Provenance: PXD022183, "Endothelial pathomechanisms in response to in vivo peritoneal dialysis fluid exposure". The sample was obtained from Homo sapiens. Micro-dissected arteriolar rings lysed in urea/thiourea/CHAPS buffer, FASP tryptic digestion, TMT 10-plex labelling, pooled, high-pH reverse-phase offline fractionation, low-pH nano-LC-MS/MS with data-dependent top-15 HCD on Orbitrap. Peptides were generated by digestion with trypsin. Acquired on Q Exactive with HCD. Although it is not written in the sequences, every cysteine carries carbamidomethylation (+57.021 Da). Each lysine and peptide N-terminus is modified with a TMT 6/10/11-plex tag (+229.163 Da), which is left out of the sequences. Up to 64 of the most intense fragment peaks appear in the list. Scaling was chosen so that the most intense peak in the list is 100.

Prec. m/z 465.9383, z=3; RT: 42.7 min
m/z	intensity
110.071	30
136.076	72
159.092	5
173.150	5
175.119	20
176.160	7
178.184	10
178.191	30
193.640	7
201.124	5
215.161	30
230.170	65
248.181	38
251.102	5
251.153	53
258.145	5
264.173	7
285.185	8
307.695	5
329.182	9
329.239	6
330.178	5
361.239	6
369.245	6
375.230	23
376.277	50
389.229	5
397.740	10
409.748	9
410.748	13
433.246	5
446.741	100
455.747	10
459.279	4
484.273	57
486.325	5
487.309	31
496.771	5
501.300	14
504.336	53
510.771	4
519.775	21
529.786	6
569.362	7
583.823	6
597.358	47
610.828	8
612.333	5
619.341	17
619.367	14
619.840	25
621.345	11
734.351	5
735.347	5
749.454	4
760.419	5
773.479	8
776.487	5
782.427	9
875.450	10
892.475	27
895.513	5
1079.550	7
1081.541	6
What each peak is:
446.74,b5^2
136.08,Y immonium
230.17,cleaved tag
484.27,b2-NH3
251.15,b2^2
504.34,y2
376.28,y1
597.36,b3-NH3
487.31,y2-NH3
892.48,b5
501.30,b2
619.37,y3
875.45,b5-NH3
782.43,y4
193.64,b1^2
486.33,y2-H2O
307.70,b3^2
760.42,b4-NH3
895.51,y5
496.77,y6-H2O^2
389.23,b4^2
510.77,b6^2
Sequence: RDIYDQK
Probability: 0.99
Theoretical neutral mass: 1394.7924 Da; Mass error: +0.5 ppm; Share of listed intensity explained: 58%; Cleavages seen: 6 of 6; Taxon: Homo sapiens; Neutral mass: 1394.793 Da